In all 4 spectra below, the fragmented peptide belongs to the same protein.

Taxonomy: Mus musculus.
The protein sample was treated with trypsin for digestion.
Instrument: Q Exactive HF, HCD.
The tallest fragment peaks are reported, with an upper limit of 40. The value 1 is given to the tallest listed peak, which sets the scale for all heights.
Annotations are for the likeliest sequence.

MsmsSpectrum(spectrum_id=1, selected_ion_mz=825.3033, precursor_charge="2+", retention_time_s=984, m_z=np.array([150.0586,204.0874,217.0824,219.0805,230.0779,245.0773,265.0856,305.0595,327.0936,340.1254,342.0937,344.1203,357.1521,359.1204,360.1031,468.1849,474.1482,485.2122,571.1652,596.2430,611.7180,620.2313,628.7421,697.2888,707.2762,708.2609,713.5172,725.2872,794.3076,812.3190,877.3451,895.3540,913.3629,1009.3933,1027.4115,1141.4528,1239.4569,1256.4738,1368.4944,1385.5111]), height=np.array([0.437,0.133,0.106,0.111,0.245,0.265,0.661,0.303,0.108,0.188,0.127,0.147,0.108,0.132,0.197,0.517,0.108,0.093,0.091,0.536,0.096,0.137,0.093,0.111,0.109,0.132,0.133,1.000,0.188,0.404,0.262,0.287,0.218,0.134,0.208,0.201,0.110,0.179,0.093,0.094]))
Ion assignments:
150.0586 y_1
265.0856 y_2
340.1254 b_3
468.1849 b_4
596.2430 b_5
725.2872 b_6
812.3190 b_7
913.3629 b_8
1027.4115 b_9
1141.4528 b_10
1256.4738 b_11
628.7421 b_11²⁺
1385.5111 b_12
707.2762 b_6-H2O
708.2609 b_6-NH3
794.3076 b_7-H2O
895.3540 b_8-H2O
1009.3933 b_9-H2O
1239.4569 b_11-NH3
620.2313 b_11-NH3²⁺
1368.4944 b_12-NH3
697.2888 a_6
217.0824 int(ES)
230.0779 int(ND)
245.0773 int(DE)
342.0937 int(DED-H2O)
344.1203 int(NND)
359.1204 int(NDE)
360.1031 int(DED)
474.1482 int(NDED)
Assignment: DSHQQESTNNDEDM, 0.99

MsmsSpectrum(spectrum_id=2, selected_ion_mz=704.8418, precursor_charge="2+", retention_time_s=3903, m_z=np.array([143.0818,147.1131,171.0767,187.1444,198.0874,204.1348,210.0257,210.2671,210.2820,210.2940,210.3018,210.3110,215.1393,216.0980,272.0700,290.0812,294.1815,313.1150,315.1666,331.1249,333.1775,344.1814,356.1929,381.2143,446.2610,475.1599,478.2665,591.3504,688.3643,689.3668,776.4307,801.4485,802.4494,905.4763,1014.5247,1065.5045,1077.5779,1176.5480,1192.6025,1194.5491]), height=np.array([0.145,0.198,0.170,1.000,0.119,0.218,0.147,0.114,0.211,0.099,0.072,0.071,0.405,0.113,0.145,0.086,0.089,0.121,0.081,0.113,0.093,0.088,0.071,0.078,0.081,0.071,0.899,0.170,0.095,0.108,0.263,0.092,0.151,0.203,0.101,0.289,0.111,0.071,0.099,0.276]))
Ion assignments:
147.1131 y_1
294.1815 y_2
381.2143 y_3
478.2665 y_4
591.3504 y_5
776.4307 y_7
905.4763 y_8
1065.5045 y_9
1194.5491 y_10
215.1393 b_2
344.1814 b_3
187.1444 a_2
272.0700 int(EC(+57.02)-H2O)
290.0812 int(EC(+57.02))
475.1599 int(C(+57.02)EGQ)
Assignment: TLEC(+57.02)EGQLPSFK, 0.99

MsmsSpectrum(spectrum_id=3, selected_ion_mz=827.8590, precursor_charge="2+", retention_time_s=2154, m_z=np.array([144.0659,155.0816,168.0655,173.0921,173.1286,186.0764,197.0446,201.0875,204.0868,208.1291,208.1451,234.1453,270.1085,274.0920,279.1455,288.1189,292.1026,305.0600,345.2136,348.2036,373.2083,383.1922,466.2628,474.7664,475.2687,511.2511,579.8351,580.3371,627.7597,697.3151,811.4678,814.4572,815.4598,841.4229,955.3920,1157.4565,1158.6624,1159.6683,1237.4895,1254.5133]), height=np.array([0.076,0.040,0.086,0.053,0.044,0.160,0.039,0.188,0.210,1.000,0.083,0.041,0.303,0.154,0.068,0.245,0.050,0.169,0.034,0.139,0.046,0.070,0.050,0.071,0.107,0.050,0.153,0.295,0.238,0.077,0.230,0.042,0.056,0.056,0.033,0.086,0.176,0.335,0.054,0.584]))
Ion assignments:
234.1453 y_2
511.2511 y_4
697.3151 y_6
955.3920 y_8
1157.4565 y_10
1254.5133 y_11
627.7597 y_11²⁺
201.0875 b_2
288.1189 b_3
1237.4895 y_11-NH3
270.1085 b_3-H2O
383.1922 b_4-H2O
173.0921 a_2
Assignment: AESLPSDEEGENYSK, 0.99

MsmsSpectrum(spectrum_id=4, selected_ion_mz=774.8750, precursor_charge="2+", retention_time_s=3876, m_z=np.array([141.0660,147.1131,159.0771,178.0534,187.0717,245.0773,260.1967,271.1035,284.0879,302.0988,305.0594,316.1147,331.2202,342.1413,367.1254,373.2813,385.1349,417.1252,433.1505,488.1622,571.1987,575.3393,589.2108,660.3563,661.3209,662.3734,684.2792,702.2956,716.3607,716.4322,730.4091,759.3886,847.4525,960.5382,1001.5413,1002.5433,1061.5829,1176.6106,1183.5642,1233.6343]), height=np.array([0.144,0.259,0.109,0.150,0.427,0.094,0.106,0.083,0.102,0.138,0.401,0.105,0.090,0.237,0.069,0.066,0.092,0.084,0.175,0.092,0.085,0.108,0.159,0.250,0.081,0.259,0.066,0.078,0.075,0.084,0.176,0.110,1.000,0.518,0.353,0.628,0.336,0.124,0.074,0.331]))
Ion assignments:
147.1131 y_1
260.1967 y_2
373.2813 y_3
575.3393 y_5
662.3734 y_6
847.4525 y_8
960.5382 y_9
1061.5829 y_10
1176.6106 y_11
1233.6343 y_12
187.0717 b_2
316.1147 b_3
488.1622 b_5
589.2108 b_6
702.2956 b_7
759.3886 y_7-NH3
571.1987 b_6-H2O
684.2792 b_7-H2O
159.0771 a_2
245.0773 int(DE)
284.0879 int(DEG-H2O)
302.0988 int(DEG)
417.1252 int(DEGD)
Assignment: ADEGDTLANSSDLLK, 0.99

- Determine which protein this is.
  Proenkephalin-A (Penk, P22005).

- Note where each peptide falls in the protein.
  TLECEGQLPSFK (49-60), ADEGDTLANSSDLLK (144-158), DSHQQESTNNDEDM (170-183), AESLPSDEEGENYSK (239-253).

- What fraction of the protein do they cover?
  In residues: 56 of 268, or 21%.